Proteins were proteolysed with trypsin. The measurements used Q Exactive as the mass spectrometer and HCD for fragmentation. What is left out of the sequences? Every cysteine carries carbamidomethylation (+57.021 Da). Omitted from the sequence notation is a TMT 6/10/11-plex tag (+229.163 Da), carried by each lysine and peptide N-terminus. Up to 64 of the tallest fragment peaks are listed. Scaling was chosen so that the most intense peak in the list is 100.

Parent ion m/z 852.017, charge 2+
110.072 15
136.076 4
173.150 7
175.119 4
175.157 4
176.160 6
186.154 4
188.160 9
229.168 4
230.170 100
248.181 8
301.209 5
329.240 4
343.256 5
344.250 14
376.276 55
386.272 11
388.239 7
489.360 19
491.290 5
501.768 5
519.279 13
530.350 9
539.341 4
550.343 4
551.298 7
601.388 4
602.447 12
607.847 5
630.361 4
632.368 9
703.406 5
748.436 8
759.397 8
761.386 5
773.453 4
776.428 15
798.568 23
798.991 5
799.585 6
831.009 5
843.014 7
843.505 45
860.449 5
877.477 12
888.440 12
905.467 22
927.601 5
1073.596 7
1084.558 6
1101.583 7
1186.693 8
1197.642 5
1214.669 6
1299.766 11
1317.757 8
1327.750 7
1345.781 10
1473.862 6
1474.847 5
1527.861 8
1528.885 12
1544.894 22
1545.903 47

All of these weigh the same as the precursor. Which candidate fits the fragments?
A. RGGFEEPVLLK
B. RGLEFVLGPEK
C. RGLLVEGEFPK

Candidate A: RGGFEEPVLLK.

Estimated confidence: 0.99
Assigned peaks: 376.276 (y1), 489.360 (y2), 602.447 (y3), 798.568 (y5), 927.601 (y6), 1317.757 (y10), 386.272 (b1), 776.428 (b5), 905.467 (b6), 501.768 (b7²⁺), 1101.583 (b8), 551.298 (b8²⁺), 1214.669 (b9), 607.847 (b9²⁺), 1327.750 (b10), 1186.693 (y8-NH3), 1299.766 (y10-H2O), 630.361 (b4-NH3), 759.397 (b5-NH3), 888.440 (b6-NH3), 1084.558 (b8-NH3), 1197.642 (b9-NH3), 748.436 (a5), 877.477 (a6), 1073.596 (a8), 843.014 (p-H2O²⁺), 843.505 (p-NH3²⁺), 230.170 (intact tag)